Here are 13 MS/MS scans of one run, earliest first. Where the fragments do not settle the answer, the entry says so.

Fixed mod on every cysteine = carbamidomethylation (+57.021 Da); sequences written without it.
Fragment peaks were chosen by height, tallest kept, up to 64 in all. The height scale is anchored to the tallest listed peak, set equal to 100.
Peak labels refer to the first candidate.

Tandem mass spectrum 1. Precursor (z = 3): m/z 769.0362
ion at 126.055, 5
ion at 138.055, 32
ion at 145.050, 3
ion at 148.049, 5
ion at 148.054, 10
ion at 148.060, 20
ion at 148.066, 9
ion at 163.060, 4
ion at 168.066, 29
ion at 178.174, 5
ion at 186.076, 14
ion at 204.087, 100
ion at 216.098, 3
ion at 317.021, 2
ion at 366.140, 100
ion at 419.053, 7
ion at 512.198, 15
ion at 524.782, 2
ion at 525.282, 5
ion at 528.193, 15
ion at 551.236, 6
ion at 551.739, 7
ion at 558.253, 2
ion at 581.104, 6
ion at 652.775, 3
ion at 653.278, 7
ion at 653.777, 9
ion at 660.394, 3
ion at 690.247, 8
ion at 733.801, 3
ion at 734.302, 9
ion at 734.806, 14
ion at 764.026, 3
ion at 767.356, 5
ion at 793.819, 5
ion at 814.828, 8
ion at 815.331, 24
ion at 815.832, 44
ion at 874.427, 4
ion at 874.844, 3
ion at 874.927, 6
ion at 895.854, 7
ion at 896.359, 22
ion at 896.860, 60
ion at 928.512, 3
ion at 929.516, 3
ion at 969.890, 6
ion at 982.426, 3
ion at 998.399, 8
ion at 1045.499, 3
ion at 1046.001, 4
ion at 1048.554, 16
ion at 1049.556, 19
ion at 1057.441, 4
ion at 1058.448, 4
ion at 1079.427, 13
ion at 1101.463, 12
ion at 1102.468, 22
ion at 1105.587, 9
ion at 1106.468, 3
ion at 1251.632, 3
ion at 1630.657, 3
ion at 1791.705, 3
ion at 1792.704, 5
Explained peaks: no ion series assigned
Top candidate: unidentified

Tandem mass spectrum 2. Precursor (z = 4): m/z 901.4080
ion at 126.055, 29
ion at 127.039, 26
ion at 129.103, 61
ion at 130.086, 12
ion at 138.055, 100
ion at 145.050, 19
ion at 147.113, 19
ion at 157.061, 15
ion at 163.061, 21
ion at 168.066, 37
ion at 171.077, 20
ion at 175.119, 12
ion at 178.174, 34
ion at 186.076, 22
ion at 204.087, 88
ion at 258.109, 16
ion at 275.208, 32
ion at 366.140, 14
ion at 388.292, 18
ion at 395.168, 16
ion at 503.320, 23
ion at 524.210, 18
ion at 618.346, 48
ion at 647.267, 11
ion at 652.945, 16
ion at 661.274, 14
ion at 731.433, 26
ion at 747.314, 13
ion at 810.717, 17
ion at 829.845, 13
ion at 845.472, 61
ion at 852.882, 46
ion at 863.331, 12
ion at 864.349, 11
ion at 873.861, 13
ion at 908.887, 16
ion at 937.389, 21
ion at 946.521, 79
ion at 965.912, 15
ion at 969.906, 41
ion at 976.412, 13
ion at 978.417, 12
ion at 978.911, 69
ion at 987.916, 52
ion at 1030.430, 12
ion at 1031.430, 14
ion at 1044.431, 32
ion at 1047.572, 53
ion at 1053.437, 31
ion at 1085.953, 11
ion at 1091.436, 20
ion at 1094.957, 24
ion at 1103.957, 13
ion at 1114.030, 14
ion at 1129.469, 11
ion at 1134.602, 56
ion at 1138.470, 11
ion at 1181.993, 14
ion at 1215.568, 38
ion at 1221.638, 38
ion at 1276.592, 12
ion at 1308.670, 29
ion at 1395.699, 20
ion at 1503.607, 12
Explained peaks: 147.113 y1; 275.208 y2; 388.292 y3; 503.320 y4; 618.346 y5; 731.433 y6; 845.472 y7; 946.521 y8; 1047.572 y9; 1134.602 y10; 1221.638 y11; 1308.670 y12; 1395.699 y13; 258.109 b2; 395.168 b3; 524.210 b4; 661.274 b5; 863.331 b7; 976.412 b8; 1091.436 b9; 829.845 b14(2+); 908.887 b16(2+); 937.389 b17(2+); 987.916 b18(2+); 1053.437 b19(2+); 1103.957 b20(2+); 129.103 y1-18; 130.086 y1-17; 366.140 b6-17(2+); 1503.607 b13-18; 864.349 b15-18(2+); 978.911 b18-18(2+); 1044.431 b19-18(2+); 1094.957 b20-18(2+); 1138.470 b21-18(2+); 1181.993 b22-18(2+)
Top candidate: EQHQ(deam)HSDLDSNQTHSAGTMTSSSSTTNIDDLKK with an M+1 precursor
Assignment confidence: 90%

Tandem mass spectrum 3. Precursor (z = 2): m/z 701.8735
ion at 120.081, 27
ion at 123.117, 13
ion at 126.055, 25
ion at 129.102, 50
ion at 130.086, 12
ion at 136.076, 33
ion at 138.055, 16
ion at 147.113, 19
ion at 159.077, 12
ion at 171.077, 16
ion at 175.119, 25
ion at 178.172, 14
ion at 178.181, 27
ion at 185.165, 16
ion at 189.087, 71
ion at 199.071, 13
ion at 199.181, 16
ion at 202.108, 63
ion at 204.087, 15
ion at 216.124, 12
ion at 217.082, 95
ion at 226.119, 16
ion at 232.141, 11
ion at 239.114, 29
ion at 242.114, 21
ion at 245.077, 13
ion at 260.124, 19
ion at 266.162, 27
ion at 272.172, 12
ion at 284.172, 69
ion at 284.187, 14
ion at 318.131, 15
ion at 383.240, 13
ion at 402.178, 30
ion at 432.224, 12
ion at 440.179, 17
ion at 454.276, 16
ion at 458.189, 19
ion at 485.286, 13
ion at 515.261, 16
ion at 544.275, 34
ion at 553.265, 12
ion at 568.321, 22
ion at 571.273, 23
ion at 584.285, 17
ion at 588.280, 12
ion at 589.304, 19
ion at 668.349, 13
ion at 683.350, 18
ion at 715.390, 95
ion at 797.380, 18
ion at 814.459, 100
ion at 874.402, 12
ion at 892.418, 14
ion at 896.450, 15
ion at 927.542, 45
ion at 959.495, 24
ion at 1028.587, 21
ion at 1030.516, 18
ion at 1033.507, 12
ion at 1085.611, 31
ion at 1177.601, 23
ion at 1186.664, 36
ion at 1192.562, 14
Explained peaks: 147.113 y1; 284.172 y2; 383.240 y3; 454.276 y4; 568.321 y5; 715.390 y6; 814.459 y7; 927.542 y8; 1028.587 y9; 1085.611 y10; 1186.664 y11; 217.082 b2; 318.131 b3; 129.102 y1-18; 130.086 y1-17; 266.162 y2-18; 199.071 b2-18; 458.189 b5-18; 571.273 b6-18; 189.087 a2; 159.077 TG internal; 242.114 TGT-18 internal; 260.124 TGT internal; 432.224 VFNA internal; 120.081 Imm-F
Top candidate: SETGTLVFNAVHK
Assignment confidence: 99%

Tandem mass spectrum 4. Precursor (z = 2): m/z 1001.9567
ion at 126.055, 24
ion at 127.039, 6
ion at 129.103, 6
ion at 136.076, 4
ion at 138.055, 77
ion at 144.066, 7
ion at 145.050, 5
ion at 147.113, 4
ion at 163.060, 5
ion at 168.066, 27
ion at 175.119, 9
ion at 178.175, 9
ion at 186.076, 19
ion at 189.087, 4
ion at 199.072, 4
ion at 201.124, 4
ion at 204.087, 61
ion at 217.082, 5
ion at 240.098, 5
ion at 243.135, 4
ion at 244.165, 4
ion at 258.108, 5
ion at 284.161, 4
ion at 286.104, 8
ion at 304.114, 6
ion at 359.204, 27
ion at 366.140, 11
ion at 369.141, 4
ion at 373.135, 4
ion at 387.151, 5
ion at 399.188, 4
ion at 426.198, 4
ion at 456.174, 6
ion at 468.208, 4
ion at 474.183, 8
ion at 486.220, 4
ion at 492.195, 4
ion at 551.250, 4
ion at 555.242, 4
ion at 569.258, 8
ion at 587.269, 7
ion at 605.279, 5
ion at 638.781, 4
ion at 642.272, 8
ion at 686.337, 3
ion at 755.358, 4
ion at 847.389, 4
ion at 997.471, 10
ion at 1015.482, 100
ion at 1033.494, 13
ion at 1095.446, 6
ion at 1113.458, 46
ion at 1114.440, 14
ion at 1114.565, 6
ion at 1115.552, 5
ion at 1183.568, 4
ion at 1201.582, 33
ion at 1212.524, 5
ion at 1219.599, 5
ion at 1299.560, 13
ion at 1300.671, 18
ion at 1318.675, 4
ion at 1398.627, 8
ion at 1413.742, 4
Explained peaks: 175.119 y1; 359.204 y3; 1113.458 y11; 1212.524 y12; 1299.560 y13; 1398.627 y14; 189.087 b2; 492.195 b5; 605.279 b6; 847.389 y9-98; 1015.482 y11-98; 1095.446 y11-18; 1201.582 y13-98; 1413.742 y15-98; 258.108 b3-18; 387.151 b4-18; 474.183 b5-18; 587.269 b6-18; 686.337 b7-18; 199.072 SE-18 internal; 201.124 SI internal; 217.082 SE internal; 284.161 SVP internal; 286.104 SSE-18 internal; 304.114 SSE internal
Top candidate: TSSESIVSVPASSTSGS(ph)PSR
Assignment confidence: 60%
Could also be: TSSESIVSVPASSTS(ph)GSPSR [10%]; TSSESIVSVPASS(ph)TSGSPSR [10%]; other [20%]

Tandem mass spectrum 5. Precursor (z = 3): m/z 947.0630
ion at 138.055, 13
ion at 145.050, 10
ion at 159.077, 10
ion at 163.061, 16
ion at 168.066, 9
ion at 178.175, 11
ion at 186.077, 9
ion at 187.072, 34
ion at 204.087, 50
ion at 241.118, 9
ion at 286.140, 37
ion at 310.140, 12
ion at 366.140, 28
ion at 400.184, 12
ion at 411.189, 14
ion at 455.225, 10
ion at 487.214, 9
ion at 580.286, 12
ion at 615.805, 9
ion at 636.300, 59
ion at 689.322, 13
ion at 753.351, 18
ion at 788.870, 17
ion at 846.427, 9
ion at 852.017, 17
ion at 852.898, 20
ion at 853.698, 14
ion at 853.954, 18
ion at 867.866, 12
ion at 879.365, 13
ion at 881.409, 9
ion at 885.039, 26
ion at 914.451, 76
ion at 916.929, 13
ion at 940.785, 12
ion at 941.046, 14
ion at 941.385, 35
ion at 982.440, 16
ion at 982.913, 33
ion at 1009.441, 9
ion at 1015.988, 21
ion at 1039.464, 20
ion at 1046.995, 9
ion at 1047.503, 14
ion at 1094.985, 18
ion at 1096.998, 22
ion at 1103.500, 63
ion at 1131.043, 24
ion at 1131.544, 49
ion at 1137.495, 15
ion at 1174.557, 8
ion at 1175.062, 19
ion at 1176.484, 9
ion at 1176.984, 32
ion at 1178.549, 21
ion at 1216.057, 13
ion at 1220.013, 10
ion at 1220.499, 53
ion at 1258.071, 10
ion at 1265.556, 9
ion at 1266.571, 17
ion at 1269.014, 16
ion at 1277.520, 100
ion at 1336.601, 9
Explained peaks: 867.866 y15(2+); 982.913 y17(2+); 1039.464 y18(2+); 1176.984 y20(2+); 1220.499 y21(2+); 1277.520 y22(2+); 852.017 y22(3+); 885.039 y23(3+); 187.072 b2; 286.140 b3; 400.184 b4; 487.214 b5; 1269.014 y22-17(2+); 159.077 a2; 941.385 precursor-17(3+)
Top candidate: DAVNSCDITEYCTGDSGQ(deam)CPPNLHK
Assignment confidence: 40%
Could also be: DAVNSCDITEYCTGDSGQCPPN(deam)LHK [35%]; other [25%]

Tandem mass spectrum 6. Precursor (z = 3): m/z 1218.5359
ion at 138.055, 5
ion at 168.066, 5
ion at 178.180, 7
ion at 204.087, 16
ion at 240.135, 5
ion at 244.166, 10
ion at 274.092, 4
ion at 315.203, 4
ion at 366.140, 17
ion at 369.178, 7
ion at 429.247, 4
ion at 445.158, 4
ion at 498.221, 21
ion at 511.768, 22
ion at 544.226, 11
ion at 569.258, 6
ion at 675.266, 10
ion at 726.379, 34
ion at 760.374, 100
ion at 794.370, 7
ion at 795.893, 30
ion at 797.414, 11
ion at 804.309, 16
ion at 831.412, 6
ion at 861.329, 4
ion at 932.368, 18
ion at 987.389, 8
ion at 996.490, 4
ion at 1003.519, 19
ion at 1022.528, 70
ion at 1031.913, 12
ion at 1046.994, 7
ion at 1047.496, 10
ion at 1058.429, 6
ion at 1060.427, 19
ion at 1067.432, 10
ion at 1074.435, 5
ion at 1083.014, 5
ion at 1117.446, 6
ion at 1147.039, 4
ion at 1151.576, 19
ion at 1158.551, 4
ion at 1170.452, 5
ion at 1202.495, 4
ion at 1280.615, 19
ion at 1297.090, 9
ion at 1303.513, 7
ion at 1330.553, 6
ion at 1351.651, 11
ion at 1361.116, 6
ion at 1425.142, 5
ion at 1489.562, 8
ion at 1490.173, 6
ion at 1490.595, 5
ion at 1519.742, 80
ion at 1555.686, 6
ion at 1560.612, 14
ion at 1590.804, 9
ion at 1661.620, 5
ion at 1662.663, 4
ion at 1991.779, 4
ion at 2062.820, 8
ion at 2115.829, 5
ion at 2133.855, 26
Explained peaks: 244.166 y2; 315.203 y3; 429.247 y4; 726.379 y7; 797.414 y8; 1022.528 y10; 511.768 y10(2+); 1151.576 y11; 1280.615 y12; 1351.651 y13; 1519.742 y15; 760.374 y15(2+); 795.893 y16(2+); 831.412 y17(2+); 1046.994 y22(2+); 1297.090 y28(2+); 1361.116 y29(2+); 1425.142 y31(2+); 445.158 b4; 544.226 b5; 675.266 b6; 804.309 b7; 861.329 b8; 932.368 b9; 1060.427 b10; 1117.446 b11; 1303.513 b13; 1560.612 b16; 1991.779 b21; 2062.820 b22; 2133.855 b23; 2115.829 b23-18; 240.135 AAP internal; 369.178 PAAE internal; 498.221 PAAEE internal; 1047.496 y22(2+)+i
Top candidate: AEDEVMEGAQGGEDAATGDSAAAPAAEEPQAPAENAPK with an M+1 precursor
Assignment confidence: 90%

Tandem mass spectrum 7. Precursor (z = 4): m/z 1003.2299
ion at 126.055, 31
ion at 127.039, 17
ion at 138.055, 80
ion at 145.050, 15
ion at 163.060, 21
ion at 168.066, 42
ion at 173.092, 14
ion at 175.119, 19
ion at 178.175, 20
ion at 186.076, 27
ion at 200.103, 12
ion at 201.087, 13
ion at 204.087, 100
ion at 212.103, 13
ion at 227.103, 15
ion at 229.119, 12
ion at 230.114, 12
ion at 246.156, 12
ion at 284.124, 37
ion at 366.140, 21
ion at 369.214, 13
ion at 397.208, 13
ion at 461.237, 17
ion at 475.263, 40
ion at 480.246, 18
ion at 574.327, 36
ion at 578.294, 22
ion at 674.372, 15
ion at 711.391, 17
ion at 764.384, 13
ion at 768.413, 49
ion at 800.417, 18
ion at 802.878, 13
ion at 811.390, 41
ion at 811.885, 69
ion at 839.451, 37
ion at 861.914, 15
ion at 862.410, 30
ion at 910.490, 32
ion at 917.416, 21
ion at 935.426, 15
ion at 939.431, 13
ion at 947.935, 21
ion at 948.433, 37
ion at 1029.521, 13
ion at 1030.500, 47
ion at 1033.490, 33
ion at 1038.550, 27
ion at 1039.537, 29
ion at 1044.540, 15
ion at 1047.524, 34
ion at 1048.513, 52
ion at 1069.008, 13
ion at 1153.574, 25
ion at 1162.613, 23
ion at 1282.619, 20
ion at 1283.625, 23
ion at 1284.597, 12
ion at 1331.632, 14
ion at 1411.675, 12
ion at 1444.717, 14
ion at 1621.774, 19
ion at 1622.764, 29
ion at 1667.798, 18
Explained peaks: 175.119 y1; 246.156 y2; 475.263 y4; 574.327 y5; 711.391 y6; 768.413 y7; 839.451 y8; 910.490 y9; 1038.550 y10; 1153.574 y11; 1282.619 y12; 1621.774 y15; 811.390 y15(2+); 861.914 y16(2+); 947.935 y18(2+); 201.087 b2; 935.426 b9; 1048.513 b10; 1331.632 b13; 1444.717 b14; 802.878 y15-17(2+); 939.431 y18-17(2+); 917.416 b9-18; 1030.500 b10-18; 764.384 b15-18(2+); 173.092 a2; 200.103 AAG internal; 284.124 PEG internal; 397.208 IPEG internal; 578.294 PHTEI internal; 811.885 y15(2+)+i; 948.433 y18(2+)+i; 1283.625 y12+i; 1622.764 y15+i
Top candidate: Q(deam)AAAQPHTEIPEGITAEEAGIGDTPNQEDQAAGHVTQAR
Assignment confidence: 65%
Could also be: QAAAQ(deam)PHTEIPEGITAEEAGIGDTPNQEDQAAGHVTQAR [15%]; QAAAQPHTEIPEGITAEEAGIGDTPNQ(deam)EDQAAGHVTQAR [5%]; QAAAQPHTEIPEGITAEEAGIGDTPN(deam)QEDQAAGHVTQAR [5%]

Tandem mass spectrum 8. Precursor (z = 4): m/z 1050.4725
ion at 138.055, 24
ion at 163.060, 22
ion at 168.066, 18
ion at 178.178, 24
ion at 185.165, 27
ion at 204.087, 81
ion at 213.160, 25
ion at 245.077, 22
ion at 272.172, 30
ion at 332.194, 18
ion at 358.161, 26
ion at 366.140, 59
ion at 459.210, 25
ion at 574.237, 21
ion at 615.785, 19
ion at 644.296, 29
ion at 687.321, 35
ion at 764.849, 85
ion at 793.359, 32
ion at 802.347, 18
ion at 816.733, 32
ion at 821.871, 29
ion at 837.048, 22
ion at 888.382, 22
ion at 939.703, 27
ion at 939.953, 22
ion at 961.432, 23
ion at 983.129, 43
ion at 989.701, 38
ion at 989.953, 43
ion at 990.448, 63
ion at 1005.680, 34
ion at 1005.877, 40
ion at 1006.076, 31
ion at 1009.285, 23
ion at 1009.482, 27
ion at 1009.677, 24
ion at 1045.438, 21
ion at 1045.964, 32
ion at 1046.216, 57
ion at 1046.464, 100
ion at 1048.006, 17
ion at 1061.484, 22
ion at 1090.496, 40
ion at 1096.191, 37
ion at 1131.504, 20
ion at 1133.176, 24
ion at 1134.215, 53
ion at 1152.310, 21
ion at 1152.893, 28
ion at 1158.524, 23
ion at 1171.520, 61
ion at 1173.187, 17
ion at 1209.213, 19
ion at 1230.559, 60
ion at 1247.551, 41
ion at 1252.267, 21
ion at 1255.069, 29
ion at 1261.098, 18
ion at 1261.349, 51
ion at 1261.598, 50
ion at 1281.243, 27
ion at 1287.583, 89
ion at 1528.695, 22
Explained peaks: 1255.069 y22(2+); 837.048 y22(3+); 990.448 y26(3+); 1061.484 y28(3+); 1090.496 y29(3+); 1133.176 y30(3+); 1171.520 y31(3+); 1209.213 y32(3+); 1247.551 y33(3+); 1281.243 y34(3+); 245.077 b2; 358.161 b3; 459.210 b4; 574.237 b5; 687.321 b6; 802.347 b7; 1230.559 b11; 1045.964 precursor-18(4+); 1046.216 precursor-17(4+); 1046.464 precursor-17(4+)+i
Top candidate: DELTDLDQSNVTEETPEGEEHPVADTEN(deam)KENEVEEVK
Assignment confidence: 35%
Could also be: DELTDLDQSNVTEETPEGEEHPVADTENKEN(deam)EVEEVK [30%]; other [35%]

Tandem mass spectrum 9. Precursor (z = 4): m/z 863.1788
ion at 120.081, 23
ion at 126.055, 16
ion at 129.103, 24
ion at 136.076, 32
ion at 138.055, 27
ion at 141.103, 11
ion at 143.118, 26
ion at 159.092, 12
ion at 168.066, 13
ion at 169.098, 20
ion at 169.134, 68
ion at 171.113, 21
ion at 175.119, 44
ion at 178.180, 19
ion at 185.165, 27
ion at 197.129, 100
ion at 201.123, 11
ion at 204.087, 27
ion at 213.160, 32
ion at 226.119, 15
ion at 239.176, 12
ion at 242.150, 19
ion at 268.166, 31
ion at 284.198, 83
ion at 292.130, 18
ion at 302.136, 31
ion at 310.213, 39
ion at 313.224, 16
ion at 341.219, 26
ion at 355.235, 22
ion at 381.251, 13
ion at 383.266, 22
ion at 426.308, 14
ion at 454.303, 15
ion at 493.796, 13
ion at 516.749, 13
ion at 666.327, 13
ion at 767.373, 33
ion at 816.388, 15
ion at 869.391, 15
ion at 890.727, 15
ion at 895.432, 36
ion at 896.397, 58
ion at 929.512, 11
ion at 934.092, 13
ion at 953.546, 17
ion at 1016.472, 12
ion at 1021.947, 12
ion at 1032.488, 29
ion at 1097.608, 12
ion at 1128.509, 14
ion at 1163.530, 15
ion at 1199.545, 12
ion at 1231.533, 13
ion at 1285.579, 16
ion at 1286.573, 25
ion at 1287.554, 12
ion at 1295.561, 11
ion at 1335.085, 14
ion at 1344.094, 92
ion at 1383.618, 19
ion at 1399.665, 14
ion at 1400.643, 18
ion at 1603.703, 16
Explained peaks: 175.119 y1; 666.327 y6; 767.373 y7; 895.432 y8; 1032.488 y9; 516.749 y9(2+); 1163.530 y10; 1383.618 y12; 1603.703 y14; 1021.947 y18(2+); 1231.533 y21(2+); 1295.561 y23(2+); 1344.094 y24(2+); 896.397 y24(3+); 1400.643 y25(2+); 934.092 y25(3+); 171.113 b2; 284.198 b3; 383.266 b4; 454.303 b5; 1335.085 y24-18(2+); 143.118 a2; 426.308 a5; 141.103 AP-28 internal; 169.098 AP internal; 169.134 PV-28 internal; 185.165 IV-28 internal; 197.129 PV internal; 213.160 IV internal; 226.119 PGA internal; 268.166 VAP internal; 292.130 YQ internal; 310.213 PVL internal; 381.251 IVAP internal; 136.076 Imm-Y
Top candidate: GIIVAPVLPGAYQQSHSQGYGYMHQTSVSSMR
Assignment confidence: 99%

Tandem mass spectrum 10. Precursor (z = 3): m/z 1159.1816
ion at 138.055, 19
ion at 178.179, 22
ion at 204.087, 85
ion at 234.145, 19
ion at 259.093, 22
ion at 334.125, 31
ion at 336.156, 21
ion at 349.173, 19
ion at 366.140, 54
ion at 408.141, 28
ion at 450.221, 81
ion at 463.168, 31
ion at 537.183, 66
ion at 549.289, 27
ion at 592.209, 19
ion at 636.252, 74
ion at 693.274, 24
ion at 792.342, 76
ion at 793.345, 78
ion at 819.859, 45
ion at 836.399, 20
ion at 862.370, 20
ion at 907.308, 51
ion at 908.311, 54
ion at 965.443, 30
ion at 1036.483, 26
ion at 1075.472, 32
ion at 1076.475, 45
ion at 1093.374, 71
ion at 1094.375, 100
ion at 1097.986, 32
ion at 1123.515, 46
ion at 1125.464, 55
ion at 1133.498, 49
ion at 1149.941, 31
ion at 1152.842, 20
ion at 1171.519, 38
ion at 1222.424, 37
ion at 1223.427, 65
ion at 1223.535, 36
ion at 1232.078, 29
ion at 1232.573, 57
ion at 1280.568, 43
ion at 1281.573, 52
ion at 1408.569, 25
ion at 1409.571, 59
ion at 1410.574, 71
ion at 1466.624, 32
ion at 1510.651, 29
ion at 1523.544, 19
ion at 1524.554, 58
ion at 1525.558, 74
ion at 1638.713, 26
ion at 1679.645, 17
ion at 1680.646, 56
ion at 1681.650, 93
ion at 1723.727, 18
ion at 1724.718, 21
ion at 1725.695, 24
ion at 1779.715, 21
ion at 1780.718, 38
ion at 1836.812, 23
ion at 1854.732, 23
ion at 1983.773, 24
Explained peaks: 234.145 y2; 349.173 y3; 450.221 y4; 549.289 y5; 836.399 y8; 965.443 y9; 1036.483 y10; 1123.515 y11; 1281.573 y13; 1510.651 y15; 1638.713 y16; 819.859 y16(2+); 1097.986 y22(2+); 1171.519 y23(2+); 1133.498 b11; 1280.568 b12; 1466.624 b14; 1723.727 b17; 1836.812 b18; 1152.842 precursor-18(3+); 1724.718 b17+i
Top candidate: LSQTASEDSDVFGEADAIQNN(deam)GTSAEDTAVTDSK with an M+1 precursor
Assignment confidence: 90%

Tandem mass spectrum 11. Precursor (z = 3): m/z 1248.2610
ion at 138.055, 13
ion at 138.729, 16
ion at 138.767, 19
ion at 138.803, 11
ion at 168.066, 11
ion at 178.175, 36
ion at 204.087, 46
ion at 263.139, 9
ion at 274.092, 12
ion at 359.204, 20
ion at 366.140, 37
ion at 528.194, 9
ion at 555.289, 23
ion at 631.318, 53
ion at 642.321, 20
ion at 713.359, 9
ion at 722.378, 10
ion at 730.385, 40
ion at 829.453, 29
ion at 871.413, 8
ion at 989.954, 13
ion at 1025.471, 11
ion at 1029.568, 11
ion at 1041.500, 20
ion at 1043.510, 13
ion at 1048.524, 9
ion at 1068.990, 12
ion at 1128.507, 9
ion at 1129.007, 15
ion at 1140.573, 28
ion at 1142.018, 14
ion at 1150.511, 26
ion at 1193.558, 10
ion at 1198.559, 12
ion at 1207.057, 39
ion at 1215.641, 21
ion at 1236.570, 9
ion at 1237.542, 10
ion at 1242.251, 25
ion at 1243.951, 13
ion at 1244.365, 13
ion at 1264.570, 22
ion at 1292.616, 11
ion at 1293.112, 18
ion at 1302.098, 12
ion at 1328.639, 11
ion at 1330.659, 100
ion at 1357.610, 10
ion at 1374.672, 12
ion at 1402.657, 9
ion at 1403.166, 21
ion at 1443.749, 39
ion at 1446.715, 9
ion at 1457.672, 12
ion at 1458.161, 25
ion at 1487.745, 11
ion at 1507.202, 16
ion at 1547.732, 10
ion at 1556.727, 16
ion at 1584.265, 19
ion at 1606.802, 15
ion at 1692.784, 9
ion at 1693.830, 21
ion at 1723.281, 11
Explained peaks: 359.204 y3; 631.318 y7; 730.385 y8; 829.453 y9; 1029.568 y11; 1215.641 y13; 1330.659 y14; 1443.749 y15; 722.378 y15(2+); 1606.802 y16; 1693.830 y17; 1128.507 y22(2+); 1302.098 y25(2+); 871.413 b8; 1041.500 b10; 1140.573 b11; 1374.672 b13; 1487.745 b14; 989.954 b18(2+); 1025.471 b19(2+); 1068.990 b20(2+); 1150.511 b21(2+); 1207.057 b22(2+); 1264.570 b23(2+); 1357.610 b25(2+); 1457.672 b27(2+); 1507.202 b28(2+); 1556.727 b29(2+); 1692.784 b33(2+); 713.359 y8-17; 1293.112 y25-18(2+); 1142.018 b21-17(2+); 1198.559 b22-17(2+); 1547.732 b29-18(2+); 1242.251 precursor-18(3+); 1129.007 y22(2+)+i; 1458.161 b27(2+)+i
Top candidate: LGKPEDCAGIVSFLCSEDASYIN(deam)GETVVVGGGTPSR
Assignment confidence: 90%

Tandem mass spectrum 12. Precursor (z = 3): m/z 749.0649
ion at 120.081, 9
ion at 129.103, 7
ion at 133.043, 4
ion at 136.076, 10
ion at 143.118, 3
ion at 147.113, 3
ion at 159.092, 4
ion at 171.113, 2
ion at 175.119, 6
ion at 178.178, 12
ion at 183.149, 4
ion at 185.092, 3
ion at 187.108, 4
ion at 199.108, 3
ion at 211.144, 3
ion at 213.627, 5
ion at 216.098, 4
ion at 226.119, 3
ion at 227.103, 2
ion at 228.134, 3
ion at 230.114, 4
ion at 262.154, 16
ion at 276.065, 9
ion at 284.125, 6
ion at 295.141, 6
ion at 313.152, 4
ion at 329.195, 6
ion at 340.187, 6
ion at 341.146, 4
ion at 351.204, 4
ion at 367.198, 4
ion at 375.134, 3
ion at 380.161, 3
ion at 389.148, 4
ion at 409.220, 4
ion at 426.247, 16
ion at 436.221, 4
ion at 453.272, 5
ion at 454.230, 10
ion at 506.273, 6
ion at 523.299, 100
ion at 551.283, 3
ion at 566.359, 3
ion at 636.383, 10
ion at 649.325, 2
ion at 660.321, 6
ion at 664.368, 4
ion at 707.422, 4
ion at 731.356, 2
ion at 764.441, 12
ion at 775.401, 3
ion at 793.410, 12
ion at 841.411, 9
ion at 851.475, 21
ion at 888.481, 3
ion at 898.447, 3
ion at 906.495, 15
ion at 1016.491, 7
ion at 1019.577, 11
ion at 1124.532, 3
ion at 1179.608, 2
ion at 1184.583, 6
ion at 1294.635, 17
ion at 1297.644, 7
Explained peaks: 175.119 y1; 329.195 y3; 426.247 y4; 213.627 y4(2+); 523.299 y5; 262.154 y5(2+); 636.383 y6; 707.422 y7; 764.441 y8; 851.475 y9; 171.113 b2; 454.230 b5; 551.283 b6; 664.368 b7; 793.410 b8; 906.495 b9; 1019.577 b10; 1179.608 b11; 1294.635 b12; 409.220 y4-17; 506.273 y5-17; 436.221 b5-18; 775.401 b8-18; 888.481 b9-18; 143.118 a2; 183.149 PL-28 internal; 187.108 VS internal; 199.108 EP-28 internal; 211.144 PL internal; 216.098 SGA internal; 227.103 EP internal; 276.065 CN(deam) internal; 284.125 PGE internal; 340.187 EPL internal; 341.146 GPGE internal; 375.134 CN(deam)V internal; 389.148 LCN(deam) internal; 453.272 PLEL internal; 566.359 PLELL internal; 133.043 Imm-C(cam)
Top candidate: IGPGEPLELLCN(deam)VSGALPPPGR with an M+1 precursor
Assignment confidence: 85%
Could also be: other [15%]

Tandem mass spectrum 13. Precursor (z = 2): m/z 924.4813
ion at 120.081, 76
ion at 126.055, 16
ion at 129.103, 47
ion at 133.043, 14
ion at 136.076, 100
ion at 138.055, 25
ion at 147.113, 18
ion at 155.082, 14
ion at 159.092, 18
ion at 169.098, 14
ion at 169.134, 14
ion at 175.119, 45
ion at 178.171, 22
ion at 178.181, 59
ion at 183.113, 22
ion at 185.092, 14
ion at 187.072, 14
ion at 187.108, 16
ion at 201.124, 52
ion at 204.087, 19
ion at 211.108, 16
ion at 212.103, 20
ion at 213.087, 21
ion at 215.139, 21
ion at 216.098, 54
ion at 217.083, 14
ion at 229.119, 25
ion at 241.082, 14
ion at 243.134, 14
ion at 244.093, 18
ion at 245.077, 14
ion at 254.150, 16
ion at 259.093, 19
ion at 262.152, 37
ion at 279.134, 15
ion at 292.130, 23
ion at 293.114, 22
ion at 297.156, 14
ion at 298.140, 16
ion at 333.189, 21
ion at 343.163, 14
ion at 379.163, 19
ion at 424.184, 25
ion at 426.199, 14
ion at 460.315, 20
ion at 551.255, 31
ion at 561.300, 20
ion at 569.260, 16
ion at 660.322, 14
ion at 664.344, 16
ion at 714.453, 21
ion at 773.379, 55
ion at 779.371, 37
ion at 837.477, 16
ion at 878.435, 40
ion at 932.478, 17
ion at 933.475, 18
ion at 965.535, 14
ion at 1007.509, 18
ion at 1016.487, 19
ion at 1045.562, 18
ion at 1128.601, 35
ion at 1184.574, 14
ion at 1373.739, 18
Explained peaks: 147.113 y1; 460.315 y4; 837.477 y7; 965.535 y8; 1128.601 y9; 229.119 b2; 129.103 y1-18; 211.108 b2-18; 298.140 b3-18; 426.199 b4-18; 201.124 a2; 379.163 SQY internal; 136.076 Imm-Y
Top candidate: EVSQYIYQVYDSILK
Assignment confidence: 85%
Could also be: other [15%]

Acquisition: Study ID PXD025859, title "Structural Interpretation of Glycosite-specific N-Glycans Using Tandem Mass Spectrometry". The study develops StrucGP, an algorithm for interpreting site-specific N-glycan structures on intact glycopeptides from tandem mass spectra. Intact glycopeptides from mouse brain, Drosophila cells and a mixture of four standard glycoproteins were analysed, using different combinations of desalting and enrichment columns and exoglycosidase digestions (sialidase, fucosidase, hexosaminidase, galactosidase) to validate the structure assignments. The sample: organism: Mus musculus; material: brain; treatment: hexosaminidase. The protease here was trypsin. Mass spectrometer Orbitrap Fusion Lumos, fragmentation HCD.